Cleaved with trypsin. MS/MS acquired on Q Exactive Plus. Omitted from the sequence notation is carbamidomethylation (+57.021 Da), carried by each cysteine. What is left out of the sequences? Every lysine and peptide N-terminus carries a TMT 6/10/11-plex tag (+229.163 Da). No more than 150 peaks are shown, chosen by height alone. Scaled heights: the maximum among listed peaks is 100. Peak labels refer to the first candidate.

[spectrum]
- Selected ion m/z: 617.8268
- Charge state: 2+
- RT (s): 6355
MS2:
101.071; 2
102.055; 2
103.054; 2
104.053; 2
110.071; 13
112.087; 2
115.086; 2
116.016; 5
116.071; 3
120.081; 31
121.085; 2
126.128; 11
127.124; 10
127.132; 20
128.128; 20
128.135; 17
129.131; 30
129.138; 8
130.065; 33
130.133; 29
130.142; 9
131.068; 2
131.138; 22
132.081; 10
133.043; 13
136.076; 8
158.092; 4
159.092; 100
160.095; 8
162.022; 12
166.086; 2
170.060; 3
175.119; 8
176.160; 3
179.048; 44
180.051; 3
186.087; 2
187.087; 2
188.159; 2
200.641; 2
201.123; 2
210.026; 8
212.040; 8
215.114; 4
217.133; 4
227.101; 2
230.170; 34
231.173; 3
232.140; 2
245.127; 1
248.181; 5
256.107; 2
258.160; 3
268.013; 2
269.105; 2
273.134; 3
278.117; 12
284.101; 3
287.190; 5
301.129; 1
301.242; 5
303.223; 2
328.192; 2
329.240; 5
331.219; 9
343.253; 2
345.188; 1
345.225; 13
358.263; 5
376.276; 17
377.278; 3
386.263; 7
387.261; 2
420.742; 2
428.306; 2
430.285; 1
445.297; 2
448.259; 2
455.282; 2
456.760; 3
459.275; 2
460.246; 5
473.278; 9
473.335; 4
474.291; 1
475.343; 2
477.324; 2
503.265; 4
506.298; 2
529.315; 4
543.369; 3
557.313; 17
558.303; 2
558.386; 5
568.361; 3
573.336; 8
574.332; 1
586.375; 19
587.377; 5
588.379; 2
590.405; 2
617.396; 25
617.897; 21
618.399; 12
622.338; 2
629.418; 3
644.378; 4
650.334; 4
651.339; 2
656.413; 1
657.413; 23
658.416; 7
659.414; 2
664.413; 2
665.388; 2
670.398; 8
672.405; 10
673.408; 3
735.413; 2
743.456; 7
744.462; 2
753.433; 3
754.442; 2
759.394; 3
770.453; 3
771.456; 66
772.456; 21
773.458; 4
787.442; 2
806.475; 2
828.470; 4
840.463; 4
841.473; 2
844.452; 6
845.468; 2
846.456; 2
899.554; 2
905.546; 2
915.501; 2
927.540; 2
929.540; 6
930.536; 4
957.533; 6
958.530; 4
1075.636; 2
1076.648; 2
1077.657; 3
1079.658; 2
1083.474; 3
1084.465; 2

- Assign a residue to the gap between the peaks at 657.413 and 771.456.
  gap=114.043; residue=asparagine (N); residue mass=114.043

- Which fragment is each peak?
  179.048 y1 +C, 278.117 y2 +V, 287.190 b1 +G, 386.263 b2 +V, 586.375 b4 +SL, 657.413 b5 +A, 771.456 b6 +N, 957.533 b7 +W, 455.282 b3-H2O, 568.361 b4-H2O, 358.263 a2, 445.297 a3, 629.418 a5, 743.456 a6, 929.540 a7, 158.092 internal-AN-CO, 186.087 internal-AN, 201.123 internal-SL, 273.134 internal-NW-CO, 301.129 internal-NW, 133.043 Imm-C(cam), 159.092 Imm-W, 230.170 cleaved tag, 126.128 reporter ion, 127.124 reporter ion, 127.132 reporter ion, 128.128 reporter ion, 128.135 reporter ion, 129.131 reporter ion, 129.138 reporter ion, 130.133 reporter ion, 130.142 reporter ion, 131.138 reporter ion, 160.095 Imm-W M+1, 180.051 y1 M+1, 231.173 cleaved tag M+1, 587.377 b4 M+1, 588.379 b4 M+2, 658.416 b5 M+1, 659.414 b5 M+2, 744.462 a6 M+1, 772.456 b6 M+1, 773.458 b6 M+2, 930.536 a7 M+1, 958.530 b7 M+1

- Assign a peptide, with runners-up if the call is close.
  GVSLANWVC (confidence 99%)